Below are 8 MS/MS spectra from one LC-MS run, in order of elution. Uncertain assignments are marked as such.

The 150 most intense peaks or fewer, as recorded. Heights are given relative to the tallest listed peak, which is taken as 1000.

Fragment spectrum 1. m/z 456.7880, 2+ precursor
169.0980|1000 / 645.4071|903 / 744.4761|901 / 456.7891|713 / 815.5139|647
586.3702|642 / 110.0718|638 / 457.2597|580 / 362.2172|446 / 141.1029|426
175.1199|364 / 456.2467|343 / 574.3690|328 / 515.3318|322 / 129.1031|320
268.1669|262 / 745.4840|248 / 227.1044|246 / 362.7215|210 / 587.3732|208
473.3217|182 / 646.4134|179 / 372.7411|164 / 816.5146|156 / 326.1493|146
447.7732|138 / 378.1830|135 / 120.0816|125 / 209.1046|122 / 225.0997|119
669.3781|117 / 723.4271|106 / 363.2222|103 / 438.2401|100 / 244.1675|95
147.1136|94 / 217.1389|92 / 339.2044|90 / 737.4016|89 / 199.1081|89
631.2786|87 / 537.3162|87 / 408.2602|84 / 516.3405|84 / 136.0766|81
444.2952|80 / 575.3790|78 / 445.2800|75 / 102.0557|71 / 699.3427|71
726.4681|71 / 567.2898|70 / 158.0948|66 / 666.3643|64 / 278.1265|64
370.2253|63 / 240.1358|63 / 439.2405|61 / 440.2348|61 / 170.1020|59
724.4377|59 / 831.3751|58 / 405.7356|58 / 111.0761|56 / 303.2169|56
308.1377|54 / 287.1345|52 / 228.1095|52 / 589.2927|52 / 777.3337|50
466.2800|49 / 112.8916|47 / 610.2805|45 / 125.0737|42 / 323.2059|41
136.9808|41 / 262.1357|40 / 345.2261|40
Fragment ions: 141.1029 a2 | 158.0948 y1-17 | 169.0980 b2 | 170.1020 b2 isotope | 175.1199 y1 | 268.1669 b3 | 303.2169 y2 | 323.2059 y6^2+ | 339.2044 b4 | 372.7411 y7^2+ | 408.2602 y8^2+ | 456.7891 precursor^2+ | 473.3217 y4 | 574.3690 y5 | 645.4071 y6 | 646.4134 y6 isotope | 726.4681 y7-18 | 744.4761 y7 | 745.4840 y7 isotope | 815.5139 y8 | 816.5146 y8 isotope
Candidates: {"PAVATGIKR": "almost certain"}

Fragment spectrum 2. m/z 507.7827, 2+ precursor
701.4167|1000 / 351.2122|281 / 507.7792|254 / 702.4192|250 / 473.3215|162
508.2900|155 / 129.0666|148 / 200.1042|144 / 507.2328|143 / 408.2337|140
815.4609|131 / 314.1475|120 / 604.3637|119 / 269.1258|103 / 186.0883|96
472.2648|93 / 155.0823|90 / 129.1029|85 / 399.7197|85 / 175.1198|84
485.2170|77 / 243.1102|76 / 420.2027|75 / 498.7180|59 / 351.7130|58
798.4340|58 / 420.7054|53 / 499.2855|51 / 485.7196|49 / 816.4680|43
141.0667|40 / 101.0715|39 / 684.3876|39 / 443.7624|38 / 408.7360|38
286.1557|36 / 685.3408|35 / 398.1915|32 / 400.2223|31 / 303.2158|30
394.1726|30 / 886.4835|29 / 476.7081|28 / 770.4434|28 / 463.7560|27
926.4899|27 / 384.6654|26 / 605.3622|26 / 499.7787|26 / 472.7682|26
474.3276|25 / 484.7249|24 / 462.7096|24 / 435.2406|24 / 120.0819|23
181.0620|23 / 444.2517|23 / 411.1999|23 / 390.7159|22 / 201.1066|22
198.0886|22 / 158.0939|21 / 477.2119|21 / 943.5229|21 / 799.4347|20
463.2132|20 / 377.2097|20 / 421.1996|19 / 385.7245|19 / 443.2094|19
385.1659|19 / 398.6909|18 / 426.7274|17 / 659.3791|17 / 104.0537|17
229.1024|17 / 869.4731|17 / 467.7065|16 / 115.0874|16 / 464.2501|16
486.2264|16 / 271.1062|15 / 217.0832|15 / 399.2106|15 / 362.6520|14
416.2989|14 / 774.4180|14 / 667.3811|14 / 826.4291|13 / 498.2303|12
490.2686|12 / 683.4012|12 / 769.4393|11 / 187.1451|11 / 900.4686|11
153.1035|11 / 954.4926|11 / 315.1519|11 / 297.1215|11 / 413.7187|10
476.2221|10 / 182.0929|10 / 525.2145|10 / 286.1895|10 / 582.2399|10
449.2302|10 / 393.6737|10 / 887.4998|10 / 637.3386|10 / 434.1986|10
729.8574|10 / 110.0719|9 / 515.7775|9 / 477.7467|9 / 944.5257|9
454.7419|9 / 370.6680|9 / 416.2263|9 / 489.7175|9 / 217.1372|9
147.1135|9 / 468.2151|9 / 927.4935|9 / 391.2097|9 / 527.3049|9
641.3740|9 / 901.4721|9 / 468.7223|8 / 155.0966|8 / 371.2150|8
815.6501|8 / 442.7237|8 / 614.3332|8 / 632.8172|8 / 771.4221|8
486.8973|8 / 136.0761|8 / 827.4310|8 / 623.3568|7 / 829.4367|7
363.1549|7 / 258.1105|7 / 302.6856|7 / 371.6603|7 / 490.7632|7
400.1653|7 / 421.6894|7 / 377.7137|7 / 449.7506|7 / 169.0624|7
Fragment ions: 101.0715 a2 | 104.0537 imm. M | 129.0666 b2 | 158.0939 y1-17 | 175.1198 y1 | 182.0929 b3-18 | 186.0883 internal AN | 200.1042 b3 | 201.1066 internal PM-28 | 229.1024 internal PM | 243.1102 internal GAN | 286.1895 y2-17 | 297.1215 b4-17 | 302.6856 y5^2+ | 303.2158 y2 | 314.1475 b4 | 315.1519 b4 isotope | 351.2122 y6^2+ | 351.7130 y6^2+ isotope | 394.1726 b5-17 | 399.2106 internal PMGI | 399.7197 y7-17^2+ | 400.1653 internal NPMG | 400.2223 y7-17^2+ isotope | 408.2337 y7^2+ | 408.7360 y7^2+ isotope | 411.1999 b5 | 416.2989 y3 | 435.2406 y8-17^2+ | 472.2648 y9^2+ | 472.7682 y9^2+ isotope | 473.3215 y4 | 474.3276 y4 isotope | 507.7792 precursor^2+ | 525.2145 b6-17 | 527.3049 internal PMGIK | 582.2399 b7-17 | 604.3637 y5 | 605.3622 y5 isotope | 684.3876 y6-17 | 701.4167 y6 | 702.4192 y6 isotope | 798.4340 y7-17 | 799.4347 y7-17 isotope | 815.4609 y7 | 816.4680 y7 isotope | 869.4731 y8-17 | 926.4899 y9-17 | 927.4935 y9-17 isotope | 943.5229 y9 | 944.5257 y9 isotope
Candidates: {"AGANPMGIKR": "almost certain"}

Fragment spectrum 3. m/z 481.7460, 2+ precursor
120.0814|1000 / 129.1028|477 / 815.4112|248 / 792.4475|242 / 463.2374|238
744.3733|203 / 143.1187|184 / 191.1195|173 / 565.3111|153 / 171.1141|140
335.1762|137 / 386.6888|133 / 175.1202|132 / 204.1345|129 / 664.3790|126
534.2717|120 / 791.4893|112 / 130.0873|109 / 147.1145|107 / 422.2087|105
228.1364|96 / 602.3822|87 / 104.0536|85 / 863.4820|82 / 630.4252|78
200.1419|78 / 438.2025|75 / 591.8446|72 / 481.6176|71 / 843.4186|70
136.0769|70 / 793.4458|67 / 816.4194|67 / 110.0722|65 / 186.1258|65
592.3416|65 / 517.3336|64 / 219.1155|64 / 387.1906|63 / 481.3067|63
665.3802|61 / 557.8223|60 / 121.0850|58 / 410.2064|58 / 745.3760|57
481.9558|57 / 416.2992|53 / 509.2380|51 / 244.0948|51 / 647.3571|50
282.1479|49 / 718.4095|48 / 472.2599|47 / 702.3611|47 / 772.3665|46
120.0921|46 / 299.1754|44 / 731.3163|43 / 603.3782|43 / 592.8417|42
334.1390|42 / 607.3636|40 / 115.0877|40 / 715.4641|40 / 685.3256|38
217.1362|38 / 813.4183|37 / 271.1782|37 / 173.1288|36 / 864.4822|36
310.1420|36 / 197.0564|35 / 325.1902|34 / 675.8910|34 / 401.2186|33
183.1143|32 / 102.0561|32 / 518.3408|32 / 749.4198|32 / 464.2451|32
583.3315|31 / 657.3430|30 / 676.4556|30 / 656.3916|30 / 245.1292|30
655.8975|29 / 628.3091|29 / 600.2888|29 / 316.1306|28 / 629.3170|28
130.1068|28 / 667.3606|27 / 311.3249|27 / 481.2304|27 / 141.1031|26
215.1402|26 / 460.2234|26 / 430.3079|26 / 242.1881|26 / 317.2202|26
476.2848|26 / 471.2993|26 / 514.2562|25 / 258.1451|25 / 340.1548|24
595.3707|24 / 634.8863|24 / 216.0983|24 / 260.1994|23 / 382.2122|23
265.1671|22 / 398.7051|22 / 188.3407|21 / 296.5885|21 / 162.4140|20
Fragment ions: 104.0536 imm. M | 120.0814 imm. F | 121.0850 imm. F isotope | 129.1028 y1-18 | 130.0873 y1-17 | 130.1068 y1-18 isotope | 147.1145 y1 | 186.1258 y2-18 | 191.1195 a2 | 204.1345 y2 | 219.1155 b2 | 282.1479 internal AD[Dehydrated]I | 316.1306 b3 | 335.1762 y3 | 463.2374 y5 | 464.2451 y5 isotope | 534.2717 y6 | 628.3091 b7 | 647.3571 y7 | 744.3733 y8 | 745.3760 y8 isotope | 815.4112 y9 | 816.4194 y9 isotope
Candidates: {"FAD[Dehydrated]IAGAMGK": "highly likely"}

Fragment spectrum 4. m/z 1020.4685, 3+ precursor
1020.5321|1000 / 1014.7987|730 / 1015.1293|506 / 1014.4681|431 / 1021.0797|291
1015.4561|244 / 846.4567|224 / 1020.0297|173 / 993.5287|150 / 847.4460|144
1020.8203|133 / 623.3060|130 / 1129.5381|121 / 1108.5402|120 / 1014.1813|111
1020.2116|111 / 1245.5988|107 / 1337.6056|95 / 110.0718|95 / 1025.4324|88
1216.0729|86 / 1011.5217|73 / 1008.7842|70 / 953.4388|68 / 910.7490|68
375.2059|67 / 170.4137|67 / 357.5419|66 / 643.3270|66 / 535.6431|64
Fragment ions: 110.0718 imm. H | 375.2059 y3 | 623.3060 y10^2+ | 846.4567 y7 | 993.5287 y8 | 1014.4681 precursor-17^3+ | 1014.7987 precursor-17^3+ isotope | 1015.1293 precursor-17^3+ 2nd isotope | 1015.4561 precursor-17^3+ 3rd isotope | 1108.5402 y9 | 1245.5988 y10
Candidates: {"QAEGPFGDHYGYYSLQHDFPVFQAER isolated at M+1": "about even", "QAEGPFGDHYGYYSLQ[Deamidated]HDFPVFQAER": "less likely"}

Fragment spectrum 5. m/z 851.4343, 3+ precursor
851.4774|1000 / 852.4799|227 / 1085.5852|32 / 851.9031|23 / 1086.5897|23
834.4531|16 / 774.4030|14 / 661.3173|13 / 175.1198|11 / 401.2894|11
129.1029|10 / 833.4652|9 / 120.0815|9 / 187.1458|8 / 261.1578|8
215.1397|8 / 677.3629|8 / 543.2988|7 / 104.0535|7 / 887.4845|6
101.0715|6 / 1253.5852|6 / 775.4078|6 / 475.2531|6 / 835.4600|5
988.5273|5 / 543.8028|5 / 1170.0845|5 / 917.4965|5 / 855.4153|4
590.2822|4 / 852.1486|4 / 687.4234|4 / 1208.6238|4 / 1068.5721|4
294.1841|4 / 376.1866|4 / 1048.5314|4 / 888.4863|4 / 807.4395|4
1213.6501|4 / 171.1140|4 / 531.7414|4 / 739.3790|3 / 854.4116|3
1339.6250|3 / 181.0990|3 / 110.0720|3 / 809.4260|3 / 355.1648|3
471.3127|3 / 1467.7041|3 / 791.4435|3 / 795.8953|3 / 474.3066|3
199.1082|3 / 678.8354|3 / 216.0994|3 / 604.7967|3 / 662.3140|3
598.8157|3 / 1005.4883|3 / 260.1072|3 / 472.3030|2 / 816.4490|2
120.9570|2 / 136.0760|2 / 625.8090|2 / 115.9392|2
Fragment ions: 101.0715 imm. Q | 104.0535 imm. M | 120.0815 imm. F | 129.1029 y1-18 | 171.1140 internal GL | 181.0990 internal PT-18 | 187.1458 a2 | 199.1082 internal PT | 215.1397 b2 | 216.0994 internal TN | 260.1072 internal MQ | 261.1578 y2 | 376.1866 y3 | 475.2531 y4 | 543.2988 y10^2+ | 543.8028 y10^2+ isotope | 590.2822 y5 | 598.8157 y11-17^2+ | 604.7967 b11^2+ | 661.3173 y6 | 774.4030 y7 | 775.4078 y7 isotope | 887.4845 y8 | 888.4863 y8 isotope | 988.5273 y9 | 1068.5721 y10-17 | 1085.5852 y10 | 1086.5897 y10 isotope | 1213.6501 y11 | 1339.6250 b12 | 1467.7041 b13
Candidates: {"LTNN[Deamidated]GLDKGFFMQPTILADVDNK": "more likely than not", "LTN[Deamidated]NGLDKGFFMQPTILADVDNK": "less likely"}

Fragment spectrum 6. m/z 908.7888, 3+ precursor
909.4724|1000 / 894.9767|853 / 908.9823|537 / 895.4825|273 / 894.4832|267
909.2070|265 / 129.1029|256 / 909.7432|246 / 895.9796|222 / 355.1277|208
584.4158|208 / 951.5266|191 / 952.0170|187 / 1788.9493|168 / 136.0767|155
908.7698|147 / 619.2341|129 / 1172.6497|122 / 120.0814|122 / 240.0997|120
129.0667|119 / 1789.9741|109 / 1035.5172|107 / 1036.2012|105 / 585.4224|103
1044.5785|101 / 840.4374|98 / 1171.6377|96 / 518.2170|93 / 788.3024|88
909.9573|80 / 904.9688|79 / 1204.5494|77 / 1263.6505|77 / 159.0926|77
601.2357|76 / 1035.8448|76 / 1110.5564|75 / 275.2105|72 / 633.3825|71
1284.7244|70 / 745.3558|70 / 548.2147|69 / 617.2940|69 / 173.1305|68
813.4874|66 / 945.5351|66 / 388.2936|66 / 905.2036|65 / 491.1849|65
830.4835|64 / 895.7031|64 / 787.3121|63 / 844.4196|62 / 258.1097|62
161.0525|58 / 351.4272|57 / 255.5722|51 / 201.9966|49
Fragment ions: 129.1029 y1-18 | 136.0767 imm. Y | 159.0926 imm. W | 240.0997 b2-18 | 258.1097 b2 | 275.2105 y2 | 355.1277 b3-18 | 388.2936 y3 | 584.4158 y5 | 585.4224 y5 isotope | 617.2940 internal PAADYV | 619.2341 b5-18 | 894.9767 y16^2+ | 895.4825 y16^2+ isotope | 895.9796 y16^2+ 2nd isotope | 951.5266 y17^2+ | 1044.5785 y9 | 1172.6497 y10 | 1788.9493 y16
Candidates: {"EQDYTWIPAADYVQVMN[Deamidated]DPVLKK": "less likely", "EQDYTWIPAADYVQ[Deamidated]VMNDPVLKK": "less likely"}

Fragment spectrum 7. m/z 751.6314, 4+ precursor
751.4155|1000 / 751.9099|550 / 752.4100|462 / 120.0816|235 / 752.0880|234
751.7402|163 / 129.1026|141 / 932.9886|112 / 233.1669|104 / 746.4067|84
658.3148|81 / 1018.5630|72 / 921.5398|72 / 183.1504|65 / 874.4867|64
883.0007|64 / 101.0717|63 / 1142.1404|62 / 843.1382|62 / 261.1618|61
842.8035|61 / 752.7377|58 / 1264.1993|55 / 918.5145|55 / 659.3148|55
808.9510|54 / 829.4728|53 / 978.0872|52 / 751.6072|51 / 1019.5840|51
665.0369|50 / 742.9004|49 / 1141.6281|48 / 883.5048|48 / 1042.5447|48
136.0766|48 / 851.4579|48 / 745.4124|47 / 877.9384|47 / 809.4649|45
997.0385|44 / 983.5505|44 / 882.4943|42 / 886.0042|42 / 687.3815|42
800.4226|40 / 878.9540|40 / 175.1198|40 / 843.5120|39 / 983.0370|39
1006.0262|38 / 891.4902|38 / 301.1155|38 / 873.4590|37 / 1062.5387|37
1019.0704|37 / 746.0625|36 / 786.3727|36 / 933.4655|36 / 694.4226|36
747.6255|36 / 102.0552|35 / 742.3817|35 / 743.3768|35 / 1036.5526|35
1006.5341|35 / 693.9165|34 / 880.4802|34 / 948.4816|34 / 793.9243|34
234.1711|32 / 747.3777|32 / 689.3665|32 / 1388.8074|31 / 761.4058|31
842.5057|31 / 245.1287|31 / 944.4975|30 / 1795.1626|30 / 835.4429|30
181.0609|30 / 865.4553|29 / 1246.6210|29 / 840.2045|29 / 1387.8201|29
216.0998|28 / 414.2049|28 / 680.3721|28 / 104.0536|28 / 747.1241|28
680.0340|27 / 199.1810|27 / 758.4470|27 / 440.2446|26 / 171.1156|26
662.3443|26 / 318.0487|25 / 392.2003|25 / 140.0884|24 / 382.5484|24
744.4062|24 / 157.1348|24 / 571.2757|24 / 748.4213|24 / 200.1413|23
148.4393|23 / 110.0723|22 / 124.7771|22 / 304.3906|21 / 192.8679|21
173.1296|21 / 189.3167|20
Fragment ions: 101.0717 imm. Q | 102.0552 a1 | 104.0536 imm. M | 110.0723 imm. H | 120.0816 imm. F | 175.1198 y1 | 440.2446 y3 | 571.2757 y4 | 658.3148 y5 | 659.3148 y5 isotope | 744.4062 y12^2+ | 747.1241 precursor-17^4+ | 747.3777 precursor-17^4+ isotope | 747.6255 precursor-17^4+ 2nd isotope | 786.3727 y6 | 835.4429 y14-17^2+ | 873.4590 b7 | 878.9540 b15^2+ | 944.4975 b8 | 1246.6210 y10
Candidates: {"ETERIMLANEEAQKIIAEFQSMQHR isolated at M+1": "highly likely"}

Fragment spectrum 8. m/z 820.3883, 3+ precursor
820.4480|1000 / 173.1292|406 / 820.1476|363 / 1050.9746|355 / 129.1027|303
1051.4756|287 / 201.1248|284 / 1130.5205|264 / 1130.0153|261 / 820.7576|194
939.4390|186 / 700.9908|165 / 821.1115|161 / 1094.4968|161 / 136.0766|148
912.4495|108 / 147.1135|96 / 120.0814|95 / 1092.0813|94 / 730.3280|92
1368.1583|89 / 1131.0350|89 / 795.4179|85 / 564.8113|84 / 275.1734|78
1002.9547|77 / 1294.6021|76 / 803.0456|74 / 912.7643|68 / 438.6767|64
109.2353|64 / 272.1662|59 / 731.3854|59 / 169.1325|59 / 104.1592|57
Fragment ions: 120.0814 imm. F | 129.1027 y1-18 | 136.0766 imm. Y | 147.1135 y1 | 173.1292 a2 | 201.1248 b2 | 275.1734 y3 | 939.4390 y9 | 1050.9746 y19^2+ | 1051.4756 y19^2+ isotope | 1094.4968 y20^2+ | 1130.0153 y21^2+ | 1130.5205 y21^2+ isotope
Candidates: {"SIASPGESYFSMIKGMDDVFAGK with a sodium ion in place of a proton (+21.982 Da) (unlocalised)": "about even"}

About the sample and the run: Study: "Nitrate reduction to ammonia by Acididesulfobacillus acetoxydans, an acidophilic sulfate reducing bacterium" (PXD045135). The material is from Acididesulfobacillus acetoxydans. Recorded for this sample: strain: DSM 29876; material: cells; medium: anoxic basal medium with glycerol and yeast extract; time: mid-exponential phase; treatment: nitrate as electron acceptor (20 mM nitrate). Digestion protease: trypsin. Peptides were fragmented with HCD and the spectra were recorded on Orbitrap Exploris 480.